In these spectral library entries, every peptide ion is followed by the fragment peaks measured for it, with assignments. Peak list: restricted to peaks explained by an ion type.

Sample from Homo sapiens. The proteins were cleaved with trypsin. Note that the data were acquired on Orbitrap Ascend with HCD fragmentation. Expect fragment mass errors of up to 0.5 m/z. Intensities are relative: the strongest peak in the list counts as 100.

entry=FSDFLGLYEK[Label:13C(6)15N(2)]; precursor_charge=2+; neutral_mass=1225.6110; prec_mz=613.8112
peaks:
• 136.1=100 (imm. Y)
• 155.0=12 (y1)
• 207.0=14 (a2)
• 217.1=22 (b2-H2O)
• 235.1=62 (b2)
• 284.2=11 (y2)
• 332.1=11 (b3-H2O)
• 350.1=28 (b3)
• 447.3=20 (y3)
• 605.0=11 (precursor-H2O(2+))
• 617.4=36 (y5)
• 730.5=20 (y6)
• 877.4=22 (y7)
• 992.6=23 (y8)
• 1079.5=43 (y9)
Reliability: 99%